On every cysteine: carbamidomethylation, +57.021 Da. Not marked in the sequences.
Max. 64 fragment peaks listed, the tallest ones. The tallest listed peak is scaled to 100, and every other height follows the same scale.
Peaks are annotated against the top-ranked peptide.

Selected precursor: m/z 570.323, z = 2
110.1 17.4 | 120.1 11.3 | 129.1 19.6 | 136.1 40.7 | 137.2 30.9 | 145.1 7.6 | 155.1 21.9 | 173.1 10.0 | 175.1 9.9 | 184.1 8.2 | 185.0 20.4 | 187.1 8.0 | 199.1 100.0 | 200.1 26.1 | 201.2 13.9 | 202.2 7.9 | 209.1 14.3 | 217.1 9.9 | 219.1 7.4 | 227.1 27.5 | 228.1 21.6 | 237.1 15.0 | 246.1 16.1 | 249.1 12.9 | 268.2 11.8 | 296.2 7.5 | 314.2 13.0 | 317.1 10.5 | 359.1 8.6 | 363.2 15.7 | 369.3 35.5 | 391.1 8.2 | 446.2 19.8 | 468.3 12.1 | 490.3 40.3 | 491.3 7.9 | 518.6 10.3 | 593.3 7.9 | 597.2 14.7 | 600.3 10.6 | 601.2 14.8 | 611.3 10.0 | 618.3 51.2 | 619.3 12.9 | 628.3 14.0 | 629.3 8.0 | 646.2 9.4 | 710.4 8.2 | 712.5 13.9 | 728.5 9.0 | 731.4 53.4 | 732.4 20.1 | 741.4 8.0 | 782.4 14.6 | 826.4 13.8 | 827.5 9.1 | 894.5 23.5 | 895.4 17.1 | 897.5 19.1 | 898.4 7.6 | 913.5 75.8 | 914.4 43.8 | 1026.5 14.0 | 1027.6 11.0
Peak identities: 155.1: y(1) +K[Label:13C(6)15N(2)] | 268.2: y(2) +I | 369.3: y(3) +T | 468.3: y(4) +V | 597.2: y(5) +E | 712.5: y(6) +D | 826.4: y(7) +N | 913.5: y(8) +S | 1026.5: y(9) +L | 227.1: b(2) +LL | 314.2: b(3) +S | 209.1: b(2)-18 | 296.2: b(3)-18 | 199.1: a(2) | 827.5: y(7) M+1 | 914.4: y(8) M+1 | 1027.6: y(9) M+1
Top hit: LLSNDEVTIK[Label:13C(6)15N(2)]
Conf.: high, 99%
Intensity explained: 37% | Neutral mass: 1138.631 Da

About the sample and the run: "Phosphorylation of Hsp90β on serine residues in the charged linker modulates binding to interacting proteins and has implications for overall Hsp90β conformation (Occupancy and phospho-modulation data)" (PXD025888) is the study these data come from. organism=Homo sapiens. Tandem mass spectra were obtained on Orbitrap Fusion. Fragment masses are of low resolution, good to about 0.5 m/z.